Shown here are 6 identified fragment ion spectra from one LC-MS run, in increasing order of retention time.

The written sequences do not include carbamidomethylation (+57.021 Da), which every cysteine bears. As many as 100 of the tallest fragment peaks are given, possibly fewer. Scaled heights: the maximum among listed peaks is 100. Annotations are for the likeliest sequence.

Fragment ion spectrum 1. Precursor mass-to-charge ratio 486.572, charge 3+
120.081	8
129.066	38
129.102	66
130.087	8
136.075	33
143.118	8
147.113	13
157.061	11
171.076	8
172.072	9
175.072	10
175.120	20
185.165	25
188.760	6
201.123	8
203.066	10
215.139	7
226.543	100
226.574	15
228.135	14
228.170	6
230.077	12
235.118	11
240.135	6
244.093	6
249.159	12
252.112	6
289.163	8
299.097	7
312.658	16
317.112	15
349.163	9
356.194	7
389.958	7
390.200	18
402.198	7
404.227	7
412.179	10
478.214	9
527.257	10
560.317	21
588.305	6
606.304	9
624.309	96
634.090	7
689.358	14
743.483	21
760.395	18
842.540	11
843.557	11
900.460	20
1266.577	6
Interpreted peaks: 147.11 is y1 +K, 390.20 is y3 +NE, 527.26 is y4 +H, 624.31 is y5 +P, 312.66 is y5^2+, 900.46 is y7 +YI, 129.07 is b2 +GA, 129.10 is y1-18, 130.09 is y1-17, 606.30 is y5-18, 228.14 is internal GGI, 230.08 is internal DGG, 349.16 is internal PHN, 136.08 is imm(Y)
Ranked matches:
* GASDGGIYIPHNEK, 0.90
Stretches of unproven order: G1-A2, S3-I7, Y8-I9, N12-E13

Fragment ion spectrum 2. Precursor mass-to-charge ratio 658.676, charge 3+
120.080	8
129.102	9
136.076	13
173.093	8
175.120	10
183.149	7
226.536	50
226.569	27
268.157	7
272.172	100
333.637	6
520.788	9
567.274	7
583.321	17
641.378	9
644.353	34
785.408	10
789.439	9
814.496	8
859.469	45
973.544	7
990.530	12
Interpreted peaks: 175.12 is y1 +R, 272.17 is y2 +P, 583.32 is y5 +PVD, 859.47 is b7, 173.09 is internal AT, 136.08 is imm(Y)
Ranked matches:
* TRPIYLDMQATTPVDPR, 0.90
Protein: cysteine desulfurase (FOMPIDRAFT_1024412, S8E6L1); Position in protein: 82-98; Stretches of unproven order: T1-D7, M8-T12, P13-D15

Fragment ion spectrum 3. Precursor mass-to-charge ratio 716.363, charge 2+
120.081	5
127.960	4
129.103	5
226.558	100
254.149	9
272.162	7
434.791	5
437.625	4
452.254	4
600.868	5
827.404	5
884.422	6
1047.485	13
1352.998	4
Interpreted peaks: 827.40 is y7, 884.42 is y8 +G, 1047.49 is y9 +Y, 272.16 is b3 +LSA, 129.10 is y1-18, 254.15 is b3-18
Ranked matches:
* LSAIYGGTYMLDK, 0.90
Stretches of unproven order: L1-A3, G7-K13

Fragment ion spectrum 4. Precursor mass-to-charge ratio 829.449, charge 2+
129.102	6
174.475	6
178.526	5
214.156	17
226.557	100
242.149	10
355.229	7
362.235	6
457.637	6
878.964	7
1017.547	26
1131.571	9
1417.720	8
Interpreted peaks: 1017.55 is y10, 1131.57 is y11 +N, 242.15 is b2 +QI, 355.23 is b3 +L, 129.10 is y1-18, 214.16 is a2
Ranked matches:
* QILATNPALEAFGNAK, 0.90
Protein: Myosin 5 (FOMPIDRAFT_100965, S8DW45); Position in protein: 212-227; Stretches of unproven order: Q1-I2, A4-T5, P7-K16

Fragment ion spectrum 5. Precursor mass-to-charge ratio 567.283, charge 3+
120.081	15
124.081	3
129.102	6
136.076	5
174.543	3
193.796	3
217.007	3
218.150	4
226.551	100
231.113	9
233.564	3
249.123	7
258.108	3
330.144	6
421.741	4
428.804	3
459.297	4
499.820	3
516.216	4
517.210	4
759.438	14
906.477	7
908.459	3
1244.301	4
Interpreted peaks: 218.15 is y2 +AK, 459.30 is y5 +AAV, 759.44 is y9, 906.48 is y10 +M[+15.9949], 129.10 is y1-18, 330.14 is b3-18, 516.22 is b5-18, 249.12 is a2, 258.11 is internal AAD, 120.08 is imm(F)
Ranked matches:
* EFAADFLM[+15.9949]GGVSAAVAK, 0.90
Stretches of unproven order: E1-L7, G9-S12, A13-V15, A16-K17

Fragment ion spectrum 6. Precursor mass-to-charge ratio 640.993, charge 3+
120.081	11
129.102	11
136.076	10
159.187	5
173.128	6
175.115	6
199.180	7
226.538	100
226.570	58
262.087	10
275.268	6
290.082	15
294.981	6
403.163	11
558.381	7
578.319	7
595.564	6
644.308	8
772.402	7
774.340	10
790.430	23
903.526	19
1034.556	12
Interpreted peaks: 790.43 is y7, 903.53 is y8 +I, 1034.56 is y9 +M, 290.08 is b2 +CE, 403.16 is b3 +L, 774.34 is b6 +IEE, 129.10 is y1-18, 262.09 is a2
Ranked matches:
* CELIEEIMIGEDKLTK, 0.90
Stretches of unproven order: C1-E2, I4-E6, G10-K16

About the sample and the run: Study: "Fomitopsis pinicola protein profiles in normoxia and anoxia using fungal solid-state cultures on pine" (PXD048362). Sample origin: Fomitopsis pinicola. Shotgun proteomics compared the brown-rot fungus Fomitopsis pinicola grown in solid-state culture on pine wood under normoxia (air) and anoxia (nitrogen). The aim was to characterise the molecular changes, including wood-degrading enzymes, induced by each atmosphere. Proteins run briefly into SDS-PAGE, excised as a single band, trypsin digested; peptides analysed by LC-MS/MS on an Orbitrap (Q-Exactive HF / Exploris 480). The proteins underwent trypsin digestion. Instrument used: Orbitrap Exploris 480.